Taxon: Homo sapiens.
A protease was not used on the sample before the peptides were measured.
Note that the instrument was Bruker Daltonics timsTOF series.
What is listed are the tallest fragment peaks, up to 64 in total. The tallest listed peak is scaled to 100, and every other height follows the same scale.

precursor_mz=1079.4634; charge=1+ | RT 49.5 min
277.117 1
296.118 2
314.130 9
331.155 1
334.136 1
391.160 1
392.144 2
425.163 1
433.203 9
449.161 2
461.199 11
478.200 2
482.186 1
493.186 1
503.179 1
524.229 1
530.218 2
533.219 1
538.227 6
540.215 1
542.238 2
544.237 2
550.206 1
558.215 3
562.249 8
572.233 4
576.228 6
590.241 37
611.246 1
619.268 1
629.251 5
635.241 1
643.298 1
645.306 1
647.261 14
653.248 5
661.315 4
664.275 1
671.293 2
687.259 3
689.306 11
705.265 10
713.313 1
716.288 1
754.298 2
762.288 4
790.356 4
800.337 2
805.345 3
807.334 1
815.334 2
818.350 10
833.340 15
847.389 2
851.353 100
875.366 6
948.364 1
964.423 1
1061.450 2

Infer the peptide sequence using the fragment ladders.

Precursor m/z = 1079.4634, charge = 1+, neutral mass = 1078.456 Da.

y-ion series, C-terminus onward, starting at 19.018 (water plus a proton):
y? 391.160: +372.142 = perhaps W + W
y? 538.227: +147.067 = F
y? 653.248: +115.021 = D
y? 754.298: +101.050 = T
y? 851.353: +97.055 = P
y? 964.423: +113.070 = L/I
From the last y ion to the intact peptide (MH+): 115.04 = D

The b ions, taken from the N-terminus, build up from a proton (1.007):
b? 542.238: +541.231 = unidentified residues
b? 689.306: +147.068 = F
b? 818.350: +129.044 = E
b? 875.366: +57.016 = G
Subtract the last b ion from the whole peptide (MH+, less water): 186.09 = W

So the match is DIPTDFEGW, and its mass works out to 1078.461 Da. These steps cannot tell L from I.

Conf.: 99%
Peak labels: 277.12: int FE | 296.12: int PTD-H2O | 314.13: int PTD | 334.14: int FEG | 391.16: y3 | 392.14: int DFE | 449.16: int DFEG | 461.20: int PTDF | 493.19: int TDFE | 524.23: b5-H2O | 538.23: y4 | 542.24: b5 | 590.24: int PTDFE | 635.24: y5-H2O | 647.26: int PTDFEG | 653.25: y5 | 661.32: a6 | 671.29: b6-H2O | 689.31: b6 | 754.30: y6 | 790.36: a7 | 800.34: b7-H2O | 818.35: b7 | 833.34: y7-H2O | 851.35: y7 | 875.37: b8 | 964.42: y8 | 1061.45: precursor-H2O